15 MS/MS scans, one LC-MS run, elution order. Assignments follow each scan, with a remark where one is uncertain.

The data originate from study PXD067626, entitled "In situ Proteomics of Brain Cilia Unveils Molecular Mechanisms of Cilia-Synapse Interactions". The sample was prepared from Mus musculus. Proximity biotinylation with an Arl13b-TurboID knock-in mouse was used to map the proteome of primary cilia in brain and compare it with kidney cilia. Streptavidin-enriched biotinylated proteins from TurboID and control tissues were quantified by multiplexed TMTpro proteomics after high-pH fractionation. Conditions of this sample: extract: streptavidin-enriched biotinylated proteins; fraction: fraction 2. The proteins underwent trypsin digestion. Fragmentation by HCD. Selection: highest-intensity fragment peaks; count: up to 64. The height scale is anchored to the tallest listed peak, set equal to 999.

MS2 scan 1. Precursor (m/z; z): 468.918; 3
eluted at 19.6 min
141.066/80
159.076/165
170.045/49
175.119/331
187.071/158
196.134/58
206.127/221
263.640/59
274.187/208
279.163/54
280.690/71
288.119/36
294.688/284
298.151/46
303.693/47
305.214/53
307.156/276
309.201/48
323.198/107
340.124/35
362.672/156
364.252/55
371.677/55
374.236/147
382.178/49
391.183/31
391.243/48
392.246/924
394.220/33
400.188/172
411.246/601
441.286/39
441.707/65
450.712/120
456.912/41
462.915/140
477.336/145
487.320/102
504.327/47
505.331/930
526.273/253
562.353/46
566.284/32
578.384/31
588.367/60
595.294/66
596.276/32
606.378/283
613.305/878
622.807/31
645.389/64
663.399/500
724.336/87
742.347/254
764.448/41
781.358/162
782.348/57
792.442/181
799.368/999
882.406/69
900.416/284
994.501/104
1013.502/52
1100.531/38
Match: (tmtpro)-SLTGESDHVR 99%
PTMs: a TMTpro tag on the N-terminus
Calculated monoisotopic mass: 1403.7329 Da
Taxon: Mus musculus
Assigned peaks:
m/z 799.37: y(7)
m/z 505.33: b(2)
m/z 392.25: b(1)
m/z 613.31: y(5)
m/z 411.25: y(3)
m/z 663.40: b(4)
m/z 175.12: y(1)
m/z 900.42: y(8)
m/z 606.38: b(3)
m/z 307.16: y(5)++
m/z 742.35: y(6)
m/z 526.27: y(4)
m/z 206.13: y(3)++
m/z 274.19: y(2)
m/z 792.44: b(5)
m/z 400.19: y(7)++
m/z 159.08: int. TG
m/z 781.36: y(7)-H2O
m/z 187.07: int. GE
m/z 362.67: y(6)-H2O++
m/z 477.34: a(2)
m/z 462.92: precursor-H2O+++
m/z 450.71: y(8)++
m/z 994.50: b(7)
m/z 487.32: b(2)-H2O
m/z 724.34: y(6)-H2O
m/z 141.07: int. TG-H2O
m/z 882.41: y(8)-H2O
m/z 595.29: y(5)-H2O
m/z 441.71: y(8)-H2O++
m/z 645.39: b(4)-H2O
m/z 588.37: b(3)-H2O
m/z 263.64: y(4)++
m/z 782.35: y(7)-NH3
m/z 371.68: y(6)++
m/z 364.25: a(1)
m/z 305.21: cleaved tag
m/z 1013.50: y(9)
m/z 298.15: y(5)-H2O++
m/z 764.45: a(5)
m/z 288.12: int. TGE
m/z 340.12: int. SDH
m/z 394.22: y(3)-NH3
m/z 566.28: b(8)++
m/z 596.28: y(5)-NH3
m/z 391.18: y(7)-H2O++
m/z 578.38: a(3)

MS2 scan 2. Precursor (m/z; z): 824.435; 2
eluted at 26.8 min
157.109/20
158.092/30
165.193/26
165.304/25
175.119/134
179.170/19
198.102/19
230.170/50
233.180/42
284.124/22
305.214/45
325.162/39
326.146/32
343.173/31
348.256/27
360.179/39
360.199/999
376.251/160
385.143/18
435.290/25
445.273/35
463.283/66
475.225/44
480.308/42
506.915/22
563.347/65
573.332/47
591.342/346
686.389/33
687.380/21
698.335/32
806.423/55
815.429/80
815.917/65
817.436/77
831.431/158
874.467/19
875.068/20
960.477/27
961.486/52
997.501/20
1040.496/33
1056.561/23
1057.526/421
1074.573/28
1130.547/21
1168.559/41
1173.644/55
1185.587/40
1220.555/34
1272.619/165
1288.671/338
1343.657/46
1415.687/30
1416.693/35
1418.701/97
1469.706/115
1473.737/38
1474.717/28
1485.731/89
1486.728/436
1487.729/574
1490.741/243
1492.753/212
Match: (tmtpro)-ASQPEGSLVDGQR 99%
PTMs: a TMTpro tag on the N-terminus
Calculated monoisotopic mass: 1646.8549 Da
Taxon: Mus musculus
Assigned peaks:
m/z 360.20: y(3)
m/z 1057.53: y(10)
m/z 591.34: b(3)
m/z 1288.67: b(10)
m/z 1272.62: y(12)
m/z 376.25: b(1)
m/z 831.43: y(8)
m/z 175.12: y(1)
m/z 815.43: precursor-H2O++
m/z 817.44: b(5)
m/z 463.28: b(2)
m/z 815.92: precursor-NH3++
m/z 563.35: a(3)
m/z 1173.64: b(9)
m/z 961.49: b(7)
m/z 573.33: b(3)-H2O
m/z 305.21: cleaved tag
m/z 475.23: y(4)
m/z 1168.56: y(11)-NH3
m/z 1185.59: y(11)
m/z 1473.74: b(12)
m/z 445.27: b(2)-H2O
m/z 1040.50: y(10)-NH3
m/z 343.17: y(3)-NH3
m/z 158.09: y(1)-NH3
m/z 1074.57: b(8)
m/z 348.26: a(1)
m/z 960.48: y(9)
m/z 435.29: a(2)
m/z 1056.56: b(8)-H2O
m/z 284.12: int. PEG
m/z 687.38: y(6)
m/z 157.11: y(1)-H2O
m/z 874.47: b(6)

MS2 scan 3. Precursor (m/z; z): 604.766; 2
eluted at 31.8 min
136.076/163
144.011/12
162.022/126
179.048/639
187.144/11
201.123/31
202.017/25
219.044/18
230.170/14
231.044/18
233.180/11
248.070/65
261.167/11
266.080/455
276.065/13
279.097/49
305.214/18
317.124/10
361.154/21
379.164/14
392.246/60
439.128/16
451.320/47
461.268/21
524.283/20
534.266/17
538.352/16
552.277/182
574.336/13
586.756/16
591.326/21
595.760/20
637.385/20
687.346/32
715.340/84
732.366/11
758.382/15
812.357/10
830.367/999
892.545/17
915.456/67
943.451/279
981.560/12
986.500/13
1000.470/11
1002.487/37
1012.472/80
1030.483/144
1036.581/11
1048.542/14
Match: (tmtpro)-SC(cam)YDLSC(cam) 99%
PTMs: a TMTpro tag on the N-terminus, carbamidomethylation on C2 and carbamidomethylation on C7
Calculated monoisotopic mass: 1207.5174 Da
Taxon: Mus musculus
Assigned peaks:
m/z 830.37: b(4)
m/z 179.05: y(1)
m/z 266.08: y(2)
m/z 943.45: b(5)
m/z 552.28: b(2)
m/z 136.08: immonium Y
m/z 1030.48: b(6)
m/z 715.34: b(3)
m/z 1012.47: b(6)-H2O
m/z 915.46: a(5)
m/z 248.07: y(2)-H2O
m/z 392.25: b(1)
m/z 279.10: int. YD
m/z 1002.49: a(6)
m/z 687.35: a(3)
m/z 201.12: int. LS
m/z 361.15: y(3)-H2O
m/z 524.28: a(2)
m/z 595.76: precursor-H2O++
m/z 305.21: cleaved tag
m/z 534.27: b(2)-H2O
m/z 439.13: int. C(cam)YD
m/z 379.16: y(3)
m/z 812.36: b(4)-H2O

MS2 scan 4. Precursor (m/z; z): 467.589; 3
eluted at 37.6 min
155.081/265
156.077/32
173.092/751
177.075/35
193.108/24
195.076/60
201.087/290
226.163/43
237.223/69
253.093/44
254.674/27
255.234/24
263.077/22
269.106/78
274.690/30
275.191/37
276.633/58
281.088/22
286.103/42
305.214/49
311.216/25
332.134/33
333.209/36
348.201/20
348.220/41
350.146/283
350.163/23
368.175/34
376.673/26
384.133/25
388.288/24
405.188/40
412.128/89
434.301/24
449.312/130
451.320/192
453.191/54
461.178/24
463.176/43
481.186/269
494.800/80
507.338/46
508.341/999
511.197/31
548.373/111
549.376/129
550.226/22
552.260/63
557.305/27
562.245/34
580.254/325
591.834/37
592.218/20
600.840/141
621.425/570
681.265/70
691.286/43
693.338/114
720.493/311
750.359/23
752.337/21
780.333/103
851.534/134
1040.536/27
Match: AEPDHMVLGK(tmtpro) 99%
PTMs: a TMTpro tag on K10
Calculated monoisotopic mass: 1399.7454 Da
Taxon: Mus musculus
Assigned peaks:
m/z 508.34: y(2)
m/z 173.09: a(2)
m/z 621.43: y(3)
m/z 580.25: int. PDHMV
m/z 720.49: y(4)
m/z 201.09: b(2)
m/z 350.15: int. PDH
m/z 481.19: int. PDHM
m/z 451.32: y(1)
m/z 600.84: y(8)++
m/z 851.53: y(5)
m/z 693.34: int. PDHMVL
m/z 780.33: b(7)
m/z 494.80: y(6)++
m/z 269.11: int. HM
m/z 681.27: b(6)
m/z 305.21: cleaved tag
m/z 253.09: int. DH
m/z 226.16: y(1)++
m/z 591.83: y(8)-H2O++
m/z 368.18: int. HMV
m/z 332.13: b(6)-H2O++
m/z 254.67: y(2)++
m/z 384.13: int. DHM
m/z 311.22: y(3)++
m/z 550.23: b(5)
m/z 752.34: a(7)

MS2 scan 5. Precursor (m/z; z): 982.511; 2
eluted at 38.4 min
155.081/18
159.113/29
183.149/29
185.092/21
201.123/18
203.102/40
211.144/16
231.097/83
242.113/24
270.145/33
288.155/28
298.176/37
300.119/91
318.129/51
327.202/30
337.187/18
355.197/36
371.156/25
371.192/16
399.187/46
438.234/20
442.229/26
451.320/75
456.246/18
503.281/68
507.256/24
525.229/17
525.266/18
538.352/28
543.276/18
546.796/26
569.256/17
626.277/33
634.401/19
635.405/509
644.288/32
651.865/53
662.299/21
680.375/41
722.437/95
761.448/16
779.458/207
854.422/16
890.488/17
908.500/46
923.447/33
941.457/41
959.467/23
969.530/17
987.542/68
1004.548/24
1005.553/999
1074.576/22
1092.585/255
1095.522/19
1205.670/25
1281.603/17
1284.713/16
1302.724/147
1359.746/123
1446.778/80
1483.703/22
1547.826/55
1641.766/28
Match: TESVTSGPLSPEGSPSK(tmtpro) 99%
PTMs: a TMTpro tag on K17
Calculated monoisotopic mass: 1963.0071 Da
Taxon: Mus musculus
Assigned peaks:
m/z 1005.55: y(7)
m/z 635.41: y(3)
m/z 1092.59: y(8)
m/z 779.46: y(5)
m/z 1302.72: y(10)
m/z 1359.75: y(11)
m/z 722.44: y(4)
m/z 300.12: b(3)-H2O
m/z 231.10: b(2)
m/z 1446.78: y(12)
m/z 451.32: y(1)
m/z 987.54: y(7)-H2O
m/z 1547.83: y(13)
m/z 651.87: y(10)++
m/z 318.13: b(3)
m/z 908.50: y(6)
m/z 399.19: b(4)-H2O
m/z 680.38: y(11)++
m/z 941.46: b(10)-H2O
m/z 203.10: a(2)
m/z 298.18: int. PLS
m/z 355.20: int. SGPL
m/z 270.15: int. SVT-H2O
m/z 644.29: b(7)-H2O
m/z 183.15: int. PL-CO
m/z 538.35: y(2)
m/z 288.16: int. SVT
m/z 546.80: y(8)++
m/z 371.16: int. SPEG
m/z 1205.67: y(9)
m/z 242.11: int. SGP
m/z 959.47: b(10)
m/z 1074.58: y(8)-H2O
m/z 185.09: int. SP
m/z 662.30: b(7)
m/z 201.12: int. VT
m/z 155.08: int. GP
m/z 890.49: y(6)-H2O
m/z 854.42: b(9)-H2O
m/z 761.45: y(5)-H2O
m/z 211.14: int. PL
m/z 1284.71: y(10)-H2O

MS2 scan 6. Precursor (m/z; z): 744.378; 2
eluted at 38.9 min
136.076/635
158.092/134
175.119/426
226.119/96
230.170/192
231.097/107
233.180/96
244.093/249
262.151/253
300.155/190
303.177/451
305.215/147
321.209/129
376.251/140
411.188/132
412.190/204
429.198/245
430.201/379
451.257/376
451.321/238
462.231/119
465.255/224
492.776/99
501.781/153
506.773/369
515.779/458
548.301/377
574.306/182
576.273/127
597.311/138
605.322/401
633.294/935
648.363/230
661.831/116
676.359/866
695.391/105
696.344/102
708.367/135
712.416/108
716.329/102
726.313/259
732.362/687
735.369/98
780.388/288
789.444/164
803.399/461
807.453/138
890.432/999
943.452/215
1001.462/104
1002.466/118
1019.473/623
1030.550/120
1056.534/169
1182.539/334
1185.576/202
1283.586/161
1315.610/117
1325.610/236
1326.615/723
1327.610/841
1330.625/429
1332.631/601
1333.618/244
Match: (tmtpro)-TMNEYIEQR 75%
Assigned peaks:
m/z 136.08: immonium Y
m/z 303.18: y(2)
m/z 175.12: y(1)
m/z 780.39: b(4)
m/z 943.45: b(5)
m/z 1185.58: b(7)
m/z 1056.53: b(6)
m/z 305.22: cleaved tag
m/z 708.37: y(5)
m/z 158.09: y(1)-NH3
m/z 735.37: precursor-H2O++

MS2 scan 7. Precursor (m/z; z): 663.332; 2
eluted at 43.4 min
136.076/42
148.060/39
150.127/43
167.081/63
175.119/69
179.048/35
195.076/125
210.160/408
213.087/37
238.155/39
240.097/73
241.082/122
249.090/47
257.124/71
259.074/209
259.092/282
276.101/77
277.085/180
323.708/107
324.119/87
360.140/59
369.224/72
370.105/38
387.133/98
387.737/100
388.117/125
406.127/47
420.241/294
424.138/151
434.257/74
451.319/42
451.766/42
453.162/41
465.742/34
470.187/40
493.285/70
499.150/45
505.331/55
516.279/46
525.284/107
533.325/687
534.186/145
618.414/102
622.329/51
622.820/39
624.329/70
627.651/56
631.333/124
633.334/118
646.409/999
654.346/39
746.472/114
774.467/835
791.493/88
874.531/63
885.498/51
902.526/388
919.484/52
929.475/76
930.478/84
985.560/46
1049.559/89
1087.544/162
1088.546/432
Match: (tmtpro)-DLLQQM(ox)EE 99%
PTMs: a TMTpro tag on the N-terminus and oxidation on M6
Calculated monoisotopic mass: 1324.6505 Da
Taxon: Mus musculus
Assigned peaks:
m/z 646.41: b(3)
m/z 774.47: b(4)
m/z 533.33: b(2)
m/z 902.53: b(5)
m/z 420.24: b(1)
m/z 259.09: y(2)-H2O
m/z 259.07: int. M(ox)E-H2O
m/z 277.09: int. M(ox)E
m/z 424.14: y(3)
m/z 534.19: y(4)-H2O
m/z 631.33: precursor-CH4SO++
m/z 746.47: a(4)
m/z 618.41: a(3)
m/z 1049.56: b(6)
m/z 276.10: int. QM(ox)
m/z 257.12: int. QQ
m/z 874.53: a(5)
m/z 360.14: y(3)-CH4SO
m/z 505.33: a(2)
m/z 885.50: b(5)-NH3
m/z 406.13: y(3)-H2O
m/z 249.09: int. M(ox)E-CO
m/z 985.56: b(6)-CH4SO
m/z 148.06: y(1)

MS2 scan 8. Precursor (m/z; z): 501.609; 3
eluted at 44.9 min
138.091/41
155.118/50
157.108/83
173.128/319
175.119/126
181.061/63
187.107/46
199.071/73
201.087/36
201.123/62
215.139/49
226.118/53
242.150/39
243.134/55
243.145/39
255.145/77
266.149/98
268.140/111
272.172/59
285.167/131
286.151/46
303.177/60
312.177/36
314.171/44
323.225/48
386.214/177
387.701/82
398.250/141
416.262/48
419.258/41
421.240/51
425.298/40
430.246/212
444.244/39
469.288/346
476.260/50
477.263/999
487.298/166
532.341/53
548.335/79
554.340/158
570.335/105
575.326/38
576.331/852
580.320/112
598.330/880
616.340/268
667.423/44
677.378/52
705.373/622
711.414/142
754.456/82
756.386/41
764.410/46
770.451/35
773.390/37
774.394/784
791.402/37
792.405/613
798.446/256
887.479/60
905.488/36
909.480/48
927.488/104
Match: (tmtpro)-GDVESIE(-h2o)AIQR 85%
PTMs: a TMTpro tag on the N-terminus and dehydration on E7
Calculated monoisotopic mass: 1501.8061 Da
Taxon: Mus musculus
Assigned peaks:
m/z 477.26: b(2)
m/z 598.33: y(5)
m/z 576.33: b(3)
m/z 774.39: b(5)-H2O
m/z 705.37: b(4)
m/z 792.41: b(5)
m/z 469.29: y(4)-H2O
m/z 173.13: int. SI-CO
m/z 798.45: y(7)
m/z 487.30: y(4)
m/z 711.41: y(6)
m/z 398.25: y(3)-H2O
m/z 285.17: y(2)-H2O
m/z 175.12: y(1)
m/z 580.32: y(5)-H2O
m/z 927.49: y(8)
m/z 157.11: y(1)-H2O
m/z 548.34: a(3)
m/z 201.12: int. SI
m/z 303.18: y(2)
m/z 887.48: b(6)-H2O
m/z 677.38: a(4)
m/z 909.48: y(8)-H2O
m/z 416.26: y(3)
m/z 764.41: a(5)
m/z 286.15: y(2)-NH3
m/z 242.15: int. IQ
m/z 905.49: b(6)

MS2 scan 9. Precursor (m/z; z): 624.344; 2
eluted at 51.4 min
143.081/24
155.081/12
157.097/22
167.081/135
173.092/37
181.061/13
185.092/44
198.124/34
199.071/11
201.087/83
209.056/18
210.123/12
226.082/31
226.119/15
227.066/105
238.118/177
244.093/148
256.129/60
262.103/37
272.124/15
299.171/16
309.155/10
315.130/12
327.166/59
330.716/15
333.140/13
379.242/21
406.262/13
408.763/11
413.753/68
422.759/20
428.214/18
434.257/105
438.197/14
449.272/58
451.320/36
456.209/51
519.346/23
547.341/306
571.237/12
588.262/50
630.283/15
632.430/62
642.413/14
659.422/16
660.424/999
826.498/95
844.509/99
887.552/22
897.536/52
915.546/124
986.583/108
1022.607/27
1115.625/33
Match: (tmtpro)-ELLPSAAEN 99%
PTMs: a TMTpro tag on the N-terminus
Calculated monoisotopic mass: 1246.6730 Da
Taxon: Mus musculus
Assigned peaks:
m/z 660.42: b(3)
m/z 547.34: b(2)
m/z 238.12: int. PSA-H2O
m/z 244.09: y(2)-H2O
m/z 167.08: int. PS-H2O
m/z 915.55: b(6)
m/z 986.58: b(7)
m/z 434.26: b(1)
m/z 844.51: b(5)
m/z 826.50: b(5)-H2O
m/z 201.09: int. AE
m/z 632.43: a(3)
m/z 256.13: int. PSA
m/z 327.17: int. PSAA
m/z 897.54: b(6)-H2O
m/z 456.21: int. PSAAE
m/z 588.26: y(6)
m/z 185.09: int. PS
m/z 173.09: int. AE-CO
m/z 262.10: y(2)
m/z 1115.63: b(8)
m/z 143.08: int. AA
m/z 519.35: a(2)
m/z 887.55: a(6)
m/z 157.10: int. PS-CO
m/z 272.12: int. AAE
m/z 642.41: b(3)-H2O
m/z 406.26: a(1)
m/z 333.14: y(3)
m/z 315.13: y(3)-H2O
m/z 571.24: y(6)-NH3

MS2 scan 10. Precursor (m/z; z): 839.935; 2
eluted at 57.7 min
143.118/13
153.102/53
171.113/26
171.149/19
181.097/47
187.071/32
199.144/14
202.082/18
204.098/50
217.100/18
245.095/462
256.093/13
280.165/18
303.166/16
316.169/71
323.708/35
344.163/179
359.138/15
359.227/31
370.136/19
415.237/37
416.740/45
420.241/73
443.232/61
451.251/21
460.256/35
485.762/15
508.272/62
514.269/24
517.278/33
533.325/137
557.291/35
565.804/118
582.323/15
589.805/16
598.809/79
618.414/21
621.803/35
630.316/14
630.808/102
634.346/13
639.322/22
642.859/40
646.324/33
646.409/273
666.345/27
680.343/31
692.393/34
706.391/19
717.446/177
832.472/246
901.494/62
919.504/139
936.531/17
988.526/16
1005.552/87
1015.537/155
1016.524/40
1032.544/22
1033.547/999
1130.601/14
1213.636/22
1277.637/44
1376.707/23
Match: (tmtpro)-DLIADSNPM(ox)VVAN 99%
PTMs: a TMTpro tag on the N-terminus and oxidation on M9
Calculated monoisotopic mass: 1677.8568 Da
Taxon: Mus musculus
Assigned peaks:
m/z 1033.55: b(7)
m/z 245.10: int. PM(ox)
m/z 646.41: b(3)
m/z 832.47: b(5)
m/z 344.16: int. PM(ox)V
m/z 717.45: b(4)
m/z 1015.54: b(7)-H2O
m/z 919.50: b(6)
m/z 533.33: b(2)
m/z 1005.55: a(7)
m/z 420.24: b(1)
m/z 901.49: b(6)-H2O
m/z 443.23: int. PM(ox)VV
m/z 204.10: y(2)
m/z 1277.64: b(9)
m/z 1016.52: b(7)-NH3
m/z 646.32: y(6)
m/z 187.07: y(2)-NH3
m/z 171.11: int. VA
m/z 514.27: int. PM(ox)VVA
m/z 1376.71: b(10)
m/z 1213.64: b(9)-CH4SO
m/z 618.41: a(3)
m/z 171.15: int. VV-CO
m/z 202.08: int. SN
m/z 217.10: int. PM(ox)-CO
m/z 303.17: y(3)
m/z 582.32: y(6)-CH4SO
m/z 359.14: int. NPM(ox)
m/z 199.14: int. VV
m/z 1130.60: b(8)
m/z 143.12: int. VA-CO

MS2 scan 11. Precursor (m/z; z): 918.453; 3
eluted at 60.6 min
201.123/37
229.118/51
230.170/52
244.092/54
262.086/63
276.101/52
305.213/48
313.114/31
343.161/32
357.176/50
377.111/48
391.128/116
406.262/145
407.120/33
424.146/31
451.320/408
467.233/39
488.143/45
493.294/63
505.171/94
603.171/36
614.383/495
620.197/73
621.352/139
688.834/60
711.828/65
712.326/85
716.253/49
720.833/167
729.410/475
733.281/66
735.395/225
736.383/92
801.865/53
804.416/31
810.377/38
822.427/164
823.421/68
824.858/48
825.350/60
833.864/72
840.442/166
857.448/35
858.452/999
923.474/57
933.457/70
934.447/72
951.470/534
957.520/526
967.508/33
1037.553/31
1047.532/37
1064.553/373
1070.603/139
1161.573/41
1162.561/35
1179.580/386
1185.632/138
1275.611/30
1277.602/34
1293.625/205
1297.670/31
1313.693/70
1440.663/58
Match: (tmtpro)-TSQNSELN(deam)NM(ox)QDLVEDYK(tmtpro) 98%
PTMs: a TMTpro tag on the N-terminus, deamidation on N8, oxidation on M10 and a TMTpro tag on K18
Calculated monoisotopic mass: 2752.3359 Da
Taxon: Homo sapiens
Assigned peaks:
m/z 858.45: y(4)
m/z 951.47: b(6)
m/z 957.52: y(5)
m/z 614.38: y(2)
m/z 729.41: y(3)
m/z 451.32: y(1)
m/z 1179.58: b(8)
m/z 1064.55: b(7)
m/z 735.40: b(4)
m/z 1293.63: b(9)
m/z 840.44: y(4)-H2O
m/z 822.43: b(5)
m/z 406.26: b(1)
m/z 1070.60: y(6)
m/z 621.35: b(3)
m/z 1185.63: y(7)
m/z 391.13: int. M(ox)QD
m/z 505.17: int. N(deam)NM(ox)Q
m/z 934.45: b(6)-NH3
m/z 1313.69: y(8)
m/z 933.46: b(6)-H2O
m/z 493.29: b(2)
m/z 262.09: int. NM(ox)
m/z 1440.66: b(10)
m/z 923.47: a(6)
m/z 244.09: int. QD
m/z 276.10: int. M(ox)Q
m/z 229.12: int. LN(deam)
m/z 357.18: int. QDL
m/z 305.21: cleaved tag
m/z 377.11: int. N(deam)NM(ox)
m/z 1161.57: b(8)-H2O
m/z 201.12: int. LN(deam)-CO
m/z 1047.53: b(7)-NH3
m/z 1162.56: b(8)-NH3
m/z 343.16: int. LN(deam)N
m/z 804.42: b(5)-H2O
m/z 1275.61: b(9)-H2O

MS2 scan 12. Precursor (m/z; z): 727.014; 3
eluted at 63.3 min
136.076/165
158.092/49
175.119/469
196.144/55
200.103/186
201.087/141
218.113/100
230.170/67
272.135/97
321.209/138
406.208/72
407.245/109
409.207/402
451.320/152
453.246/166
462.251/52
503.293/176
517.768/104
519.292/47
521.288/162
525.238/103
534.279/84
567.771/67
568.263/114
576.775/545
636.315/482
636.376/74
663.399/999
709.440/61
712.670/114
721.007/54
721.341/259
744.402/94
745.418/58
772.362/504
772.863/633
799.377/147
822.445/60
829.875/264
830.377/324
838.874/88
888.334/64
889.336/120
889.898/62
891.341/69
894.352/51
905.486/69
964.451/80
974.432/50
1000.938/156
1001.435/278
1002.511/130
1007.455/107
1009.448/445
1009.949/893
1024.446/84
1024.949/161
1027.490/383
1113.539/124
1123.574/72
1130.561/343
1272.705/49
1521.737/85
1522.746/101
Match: not identified

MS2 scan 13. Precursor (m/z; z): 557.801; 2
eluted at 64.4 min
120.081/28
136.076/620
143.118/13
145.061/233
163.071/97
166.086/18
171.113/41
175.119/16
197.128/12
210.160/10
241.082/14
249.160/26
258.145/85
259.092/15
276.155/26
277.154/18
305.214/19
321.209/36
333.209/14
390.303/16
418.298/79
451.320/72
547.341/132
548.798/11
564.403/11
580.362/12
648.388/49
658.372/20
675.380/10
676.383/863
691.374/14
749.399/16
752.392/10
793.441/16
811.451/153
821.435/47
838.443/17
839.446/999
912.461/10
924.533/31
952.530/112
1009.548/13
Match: (tmtpro)-LEEYLGS 99%
PTMs: a TMTpro tag on the N-terminus
Calculated monoisotopic mass: 1113.5878 Da
Assigned peaks:
m/z 839.45: b(4)
m/z 676.38: b(3)
m/z 136.08: immonium Y
m/z 145.06: y(2)-H2O
m/z 811.45: a(4)
m/z 547.34: b(2)
m/z 952.53: b(5)
m/z 163.07: y(2)
m/z 258.15: y(3)-H2O
m/z 418.30: b(1)
m/z 648.39: a(3)
m/z 821.44: b(4)-H2O
m/z 171.11: int. LG
m/z 924.53: a(5)
m/z 276.16: y(3)
m/z 249.16: int. YL-CO
m/z 658.37: b(3)-H2O
m/z 305.21: cleaved tag
m/z 277.15: int. YL
m/z 390.30: a(1)
m/z 259.09: int. EE
m/z 241.08: int. EE-H2O
m/z 1009.55: b(6)
m/z 143.12: int. LG-CO
m/z 548.80: precursor-H2O++

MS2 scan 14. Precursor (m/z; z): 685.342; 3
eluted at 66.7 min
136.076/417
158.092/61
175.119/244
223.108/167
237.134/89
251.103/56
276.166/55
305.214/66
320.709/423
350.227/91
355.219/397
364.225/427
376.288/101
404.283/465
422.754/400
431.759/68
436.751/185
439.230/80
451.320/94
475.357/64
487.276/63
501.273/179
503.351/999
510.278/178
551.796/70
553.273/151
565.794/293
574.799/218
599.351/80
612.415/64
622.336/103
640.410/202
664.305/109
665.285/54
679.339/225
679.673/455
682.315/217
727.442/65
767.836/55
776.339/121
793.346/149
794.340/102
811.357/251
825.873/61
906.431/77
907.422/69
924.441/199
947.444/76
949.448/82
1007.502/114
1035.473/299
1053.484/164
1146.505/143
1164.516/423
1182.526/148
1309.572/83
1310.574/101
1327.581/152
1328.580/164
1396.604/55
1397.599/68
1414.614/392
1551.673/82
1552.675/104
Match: (tmtpro)-VVHSYE(-h2o)ELEENYTR 60%; else (tmtpro)-VVHS(-h2o)YEELEENYTR 10%; else (tmtpro)-VVHSYEE(-h2o)LEENYTR 5%
Assigned peaks for the leading candidate:
m/z 503.35: b(2)
m/z 404.28: b(1)
m/z 679.67: precursor-NH3+++
m/z 364.23: b(4)++
m/z 320.71: b(3)++
m/z 1164.52: y(9)
m/z 136.08: immonium Y
m/z 355.22: b(4)-H2O++
m/z 1414.61: y(11)
m/z 1035.47: y(8)-H2O
m/z 565.79: b(7)++
m/z 811.36: y(6)
m/z 175.12: y(1)
m/z 679.34: precursor-H2O+++
m/z 682.32: y(5)
m/z 640.41: b(3)
m/z 924.44: y(7)
m/z 436.75: b(5)-H2O++
m/z 501.27: b(6)++
m/z 223.11: int. SY-CO
m/z 1328.58: y(10) isotope
m/z 1053.48: y(8)
m/z 1327.58: y(10)
m/z 553.27: y(4)
m/z 793.35: y(6)-H2O
m/z 1146.51: y(9)-H2O
m/z 776.34: y(12)++
m/z 1552.68: y(12) isotope
m/z 622.34: b(8)++
m/z 1310.57: y(10)-H2O isotope
m/z 376.29: a(1)
m/z 237.13: int. VH
m/z 1309.57: y(10)-H2O
m/z 1551.67: y(12)
m/z 439.23: y(3)
m/z 906.43: y(7)-H2O
m/z 907.42: y(7)-NH3
m/z 1397.60: y(11)-H2O isotope
m/z 305.21: cleaved tag
m/z 727.44: b(4)
m/z 475.36: a(2)
m/z 612.42: a(3)
m/z 158.09: y(1)-NH3
m/z 825.87: y(13)++
m/z 251.10: int. SY
m/z 276.17: y(2)
m/z 1396.60: y(11)-H2O
m/z 665.29: y(5)-NH3

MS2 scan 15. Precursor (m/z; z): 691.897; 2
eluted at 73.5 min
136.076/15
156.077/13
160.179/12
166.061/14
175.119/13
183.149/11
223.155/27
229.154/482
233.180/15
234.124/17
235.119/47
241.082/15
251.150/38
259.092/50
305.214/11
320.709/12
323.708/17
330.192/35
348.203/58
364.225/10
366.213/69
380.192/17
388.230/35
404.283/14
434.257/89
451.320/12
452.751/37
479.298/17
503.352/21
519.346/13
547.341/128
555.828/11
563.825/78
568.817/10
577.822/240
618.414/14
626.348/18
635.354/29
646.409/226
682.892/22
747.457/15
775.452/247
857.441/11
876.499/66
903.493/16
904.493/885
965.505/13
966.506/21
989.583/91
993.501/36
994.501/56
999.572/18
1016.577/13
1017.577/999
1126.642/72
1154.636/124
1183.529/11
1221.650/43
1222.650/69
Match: (tmtpro)-ELVEELHPL 99%
PTMs: a TMTpro tag on the N-terminus
Calculated monoisotopic mass: 1381.7778 Da
Taxon: Mus musculus
Assigned peaks:
m/z 1017.58: b(6)
m/z 904.49: b(5)
m/z 229.15: y(2)
m/z 775.45: b(4)
m/z 577.82: b(7)++
m/z 646.41: b(3)
m/z 547.34: b(2)
m/z 1154.64: b(7)
m/z 989.58: a(6)
m/z 434.26: b(1)
m/z 1126.64: a(7)
m/z 366.21: y(3)
m/z 876.50: a(5)
m/z 348.20: y(3)-H2O
m/z 259.09: int. EE
m/z 235.12: int. HP
m/z 251.15: int. LH
m/z 223.16: int. LH-CO
m/z 682.89: precursor-H2O++
m/z 999.57: b(6)-H2O
m/z 626.35: b(8)++
m/z 380.19: int. ELH
m/z 479.30: y(4)
m/z 747.46: a(4)
m/z 241.08: int. EE-H2O
m/z 618.41: a(3)
m/z 519.35: a(2)
m/z 305.21: cleaved tag
m/z 568.82: b(7)-H2O++